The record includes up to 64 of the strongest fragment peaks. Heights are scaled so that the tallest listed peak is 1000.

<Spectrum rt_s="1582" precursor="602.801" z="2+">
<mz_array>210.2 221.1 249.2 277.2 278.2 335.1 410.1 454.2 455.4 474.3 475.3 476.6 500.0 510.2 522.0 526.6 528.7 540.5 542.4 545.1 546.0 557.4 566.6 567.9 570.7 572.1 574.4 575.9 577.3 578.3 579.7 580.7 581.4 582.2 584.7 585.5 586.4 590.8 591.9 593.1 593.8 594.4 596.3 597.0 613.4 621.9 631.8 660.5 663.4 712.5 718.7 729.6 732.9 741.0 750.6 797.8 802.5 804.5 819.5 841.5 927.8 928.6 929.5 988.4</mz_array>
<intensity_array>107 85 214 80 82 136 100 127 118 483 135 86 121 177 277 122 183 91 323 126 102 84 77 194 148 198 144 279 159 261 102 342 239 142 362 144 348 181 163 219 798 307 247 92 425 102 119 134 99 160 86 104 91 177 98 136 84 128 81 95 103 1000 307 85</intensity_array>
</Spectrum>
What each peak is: 542.4 y5+; 613.4 y6+ +A; 712.5 y7+ +V; 841.5 y8+ +E; 928.6 y9+ +S; 277.2 b2+ +YL; 663.4 b6+; 750.6 b7+ +S; 596.3 y6-NH3+; 574.4 b5-H2O+; 249.2 a2+; 593.8 parent-H2O++; 929.5 y9+ isotope
Candidate peptides:
1) YLSEVASGENK[Label:13C(6)15N(2)]	99%
Modifications: a heavy SILAC label on K11
Chemical formula: C45[13C]6H81N11[15N]2O20
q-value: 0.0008
Observed mass: 1203.587 Da
Order not shown by the fragments: Y1-L2, G8-K11

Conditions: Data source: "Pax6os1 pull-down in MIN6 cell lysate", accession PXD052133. Sample source (organism): Mus musculus. Sample details: strain: MIN6; material: cell lysate; treatment: RNA pull-down; bait: Pax6os1 (heavy) mixed with Slc16a1 3' UTR control (light). The digestion used trypsin. Run on Orbitrap Fusion, fragmented with CID. Expect fragment mass errors of up to 0.5 m/z.